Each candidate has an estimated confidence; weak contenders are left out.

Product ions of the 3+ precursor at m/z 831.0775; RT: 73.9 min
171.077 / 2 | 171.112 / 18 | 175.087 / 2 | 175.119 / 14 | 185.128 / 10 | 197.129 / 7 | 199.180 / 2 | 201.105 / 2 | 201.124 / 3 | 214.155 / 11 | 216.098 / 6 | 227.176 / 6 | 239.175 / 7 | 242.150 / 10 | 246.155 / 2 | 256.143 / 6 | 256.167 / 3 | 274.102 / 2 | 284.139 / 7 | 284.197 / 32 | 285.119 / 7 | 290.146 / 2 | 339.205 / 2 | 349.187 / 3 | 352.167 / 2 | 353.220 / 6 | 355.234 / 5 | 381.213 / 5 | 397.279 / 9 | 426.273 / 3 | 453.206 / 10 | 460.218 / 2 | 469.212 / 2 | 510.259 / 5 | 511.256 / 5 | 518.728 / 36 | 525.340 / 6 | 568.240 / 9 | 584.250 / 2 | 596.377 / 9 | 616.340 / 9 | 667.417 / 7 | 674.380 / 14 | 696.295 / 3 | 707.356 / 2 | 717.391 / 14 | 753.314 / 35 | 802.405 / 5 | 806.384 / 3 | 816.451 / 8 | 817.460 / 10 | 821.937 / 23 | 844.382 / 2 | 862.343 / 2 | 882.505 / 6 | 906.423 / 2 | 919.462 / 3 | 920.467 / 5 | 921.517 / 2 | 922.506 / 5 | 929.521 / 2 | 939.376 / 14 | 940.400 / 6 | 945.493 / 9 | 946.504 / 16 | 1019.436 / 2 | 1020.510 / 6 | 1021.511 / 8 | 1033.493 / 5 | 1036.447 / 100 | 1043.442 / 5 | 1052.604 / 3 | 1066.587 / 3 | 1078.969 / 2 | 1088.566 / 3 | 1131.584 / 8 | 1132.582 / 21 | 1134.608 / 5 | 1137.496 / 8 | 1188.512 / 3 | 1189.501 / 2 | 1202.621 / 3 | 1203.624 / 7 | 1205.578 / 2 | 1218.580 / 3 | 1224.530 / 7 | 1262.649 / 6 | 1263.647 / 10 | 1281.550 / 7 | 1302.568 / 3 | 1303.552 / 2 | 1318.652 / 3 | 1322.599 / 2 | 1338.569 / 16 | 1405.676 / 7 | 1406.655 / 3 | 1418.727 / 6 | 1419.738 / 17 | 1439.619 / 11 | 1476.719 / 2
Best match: AVILQAANTGLTGGSTPWGQDYDR (almost certain)
Formula: C108H167N31O37
Calculated mass: 2490.2139 Da
Explained intensity: 52%
Bond coverage: 19 of 23
Peak identities: [(175.119, "y1"), (290.146, "y2"), (453.206, "y3"), (568.240, "y4"), (696.295, "y5"), (753.314, "y6"), (1036.447, "y8"), (518.728, "y8++"), (1137.496, "y9"), (1224.530, "y10"), (1281.550, "y11"), (1338.569, "y12"), (1439.619, "y13"), (171.112, "b2"), (284.197, "b3"), (397.279, "b4"), (525.340, "b5"), (596.377, "b6"), (667.417, "b7"), (882.505, "b9"), (1052.604, "b11"), (921.517, "b10-H2O"), (922.506, "b10-NH3"), (199.180, "int. IL-CO"), (214.155, "int. LQ-CO"), (216.098, "int. NT"), (227.176, "int. IL"), (242.150, "int. LQ"), (256.143, "int. PW-CO"), (284.139, "int. PW"), (355.234, "int. ILQ"), (426.273, "int. ILQA"), (584.250, "int. PWGQD")]
Likely also present: ALASDAWEVTGELAAR, 2+, precursor 830.42. Ions: b2 185.128, y2 246.155, b3 256.167, y6 616.340, y7 717.391, b8 844.382, y10 1131.584, y11 1202.621

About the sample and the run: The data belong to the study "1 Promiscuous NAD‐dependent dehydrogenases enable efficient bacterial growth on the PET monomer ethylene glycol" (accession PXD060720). The sample analysed here came from Paracoccus denitrificans SD1. The sample: material: cells. Digestion of the proteins employed trypsin. The measurements used Orbitrap Exploris 480 as the mass spectrometer and HCD for fragmentation.